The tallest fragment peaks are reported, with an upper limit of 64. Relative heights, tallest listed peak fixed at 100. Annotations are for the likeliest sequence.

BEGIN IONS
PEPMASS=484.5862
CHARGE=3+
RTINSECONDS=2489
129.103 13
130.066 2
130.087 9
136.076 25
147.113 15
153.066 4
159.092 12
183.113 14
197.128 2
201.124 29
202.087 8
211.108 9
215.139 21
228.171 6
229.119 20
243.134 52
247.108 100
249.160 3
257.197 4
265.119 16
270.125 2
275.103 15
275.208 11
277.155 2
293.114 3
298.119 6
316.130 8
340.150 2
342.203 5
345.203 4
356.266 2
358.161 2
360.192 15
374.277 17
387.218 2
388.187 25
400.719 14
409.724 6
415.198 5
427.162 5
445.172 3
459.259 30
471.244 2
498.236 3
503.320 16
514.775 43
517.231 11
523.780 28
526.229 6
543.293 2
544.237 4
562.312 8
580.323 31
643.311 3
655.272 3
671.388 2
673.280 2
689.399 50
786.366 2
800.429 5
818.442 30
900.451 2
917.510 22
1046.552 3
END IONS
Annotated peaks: 129.103 (y1-H2O+) | 130.087 (y1-NH3+) | 136.076 (immonium Y) | 147.113 (y1+) | 159.092 (immonium W) | 201.124 (int. EV-CO) | 211.108 (int. EV-H2O) | 215.139 (int. LE-CO) | 228.171 (int. VK) | 229.119 (int. EV) | 243.134 (int. LE) | 249.160 (int. YL-CO) | 257.197 (y2-H2O+) | 265.119 (a2+) | 275.103 (b2-H2O+) | 275.208 (y2+) | 277.155 (int. YL) | 293.114 (b2+) | 298.119 (int. EW-H2O) | 316.130 (int. EW) | 340.150 (int. EVE-H2O) | 342.203 (int. LEV) | 345.203 (y5++) | 356.266 (y3-H2O+) | 358.161 (int. EVE) | 374.277 (y3+) | 387.218 (y9+++) | 388.187 (b3-H2O+) | 400.719 (y6-H2O++) | 409.724 (y6++) | 415.198 (int. VEW) | 427.162 (int. EWE-H2O) | 445.172 (int. EWE) | 459.259 (y7++) | 471.244 (int. LEVE) | 503.320 (y4+) | 514.775 (y8-H2O++) | 517.231 (b4-H2O+) | 523.780 (y8++) | 543.293 (int. WEVK) | 544.237 (int. EVEW) | 580.323 (y9++) | 671.388 (y5-H2O+) | 689.399 (y5+) | 800.429 (y6-H2O+) | 818.442 (y6+) | 917.510 (y7+) | 1046.552 (y8+)
Top hit: EYLEVEWEVKK
P(correct): 0.99
Not ruled out: none close
Chemical formula: C68H102N14O21 | Monoisotopic mass: 1450.7344 Da | Mass error: +1.6 ppm | Explained intensity: 79% | From protein: Sentrin-specific protease 6 (SENP6, Q9GZR1) | Position in protein: 993-1003 | Protein's organism: Homo sapiens | Order not fixed by the main ion series: E1-Y2

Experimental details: The sample material stems from Homo sapiens. Peptides were produced with trypsin as the protease. Peptides were fragmented with HCD.